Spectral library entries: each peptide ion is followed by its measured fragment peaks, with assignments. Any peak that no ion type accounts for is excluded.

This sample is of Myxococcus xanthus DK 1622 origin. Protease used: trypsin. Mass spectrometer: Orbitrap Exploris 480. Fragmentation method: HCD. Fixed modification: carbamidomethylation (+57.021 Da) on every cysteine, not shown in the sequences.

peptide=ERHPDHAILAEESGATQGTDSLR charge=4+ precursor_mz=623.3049
375.235	17	y3
379.693	11	y7-H2O++
386.678	14	b6++
413.193	7	b7-H2O++
422.196	42	b7++
423.208	7	b3
439.225	9	y8++
478.740	29	b8++
535.281	25	b9++
570.801	26	b10++
572.280	12	b16+++
591.309	17	y5
618.803	15	precursor-H2O++++
619.054	19	precursor-NH3++++
630.322	9	y6-H2O
635.316	40	b11++
648.332	100	y6
690.834	7	b12-H2O++
699.842	31	b12++
734.350	11	b13-H2O++
743.358	13	b13++
758.380	10	y7-H2O
759.365	18	y7-NH3
762.864	35	b14-H2O++
771.868	44	b14++
776.390	37	y7
807.387	31	b15++
848.905	9	b16-H2O++
877.438	22	y8
956.470	6	b8
Estimated confidence: 99%

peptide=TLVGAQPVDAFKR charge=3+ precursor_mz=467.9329
257.125	10	int GAQ
261.164	1	y4++
303.213	2	y2
312.157	1	int PVD
314.208	3	b3
318.676	1	y5++
356.193	13	int VGAQ
368.211	1	y6++
396.554	1	y11+++
416.738	23	y7++
450.284	3	y3
471.762	15	y8-H2O++
472.257	24	y8-NH3++
516.285	2	y9++
521.319	11	y4
536.282	4	y10-NH3++
544.797	22	y10++
552.315	2	b6-H2O
570.323	2	b6
585.816	3	y11-NH3++
594.330	23	y11++
636.346	19	y5
735.416	7	y6
814.456	1	y7-H2O
815.447	2	y7-NH3
832.468	100	y7
960.534	3	y8
1031.563	1	y9
1088.589	3	y10
Estimated confidence: 99%

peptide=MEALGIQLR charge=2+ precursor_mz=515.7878
261.091	71	b2
288.203	12	y2
332.127	47	b3
416.262	11	y3
529.349	12	y4
586.368	91	y5
699.454	47	y6
770.489	100	y7
899.530	32	y8
Estimated confidence: 99%

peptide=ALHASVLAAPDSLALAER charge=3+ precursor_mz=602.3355
282.109	17	int PDS-H2O
300.120	22	int PDS
314.171	45	int LAE
375.199	19	y3
477.255	16	y9-H2O++
486.262	83	y9++
488.285	37	y4
559.321	100	y5
561.317	22	b6-H2O
579.323	25	b6
672.406	21	y6
692.412	42	b7
759.438	44	y7
763.447	69	b8
834.483	57	b9
874.460	41	y8
971.515	95	y9
Estimated confidence: 99%

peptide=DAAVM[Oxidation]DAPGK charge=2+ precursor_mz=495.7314
258.107	66	b3
301.188	91	y3
367.180	41	y7++
487.248	69	y5
570.292	27	y6-CH4SO
634.289	100	y6
733.359	67	y7
740.394	29	y8-CH4SO
804.399	39	y8
Estimated confidence: 99%

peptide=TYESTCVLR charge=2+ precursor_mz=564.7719
265.119	30	b2
288.203	5	y2
293.114	5	int YE
376.151	1	b3-H2O
387.272	3	y3
394.161	4	b3
505.238	1	y8-H2O++
514.248	1	y8++
547.304	7	y4
555.765	1	precursor-H2O++
648.351	11	y5
717.375	1	y6-H2O
735.383	50	y6
846.417	12	y7-H2O
864.425	100	y7
1027.488	5	y8
Estimated confidence: 99%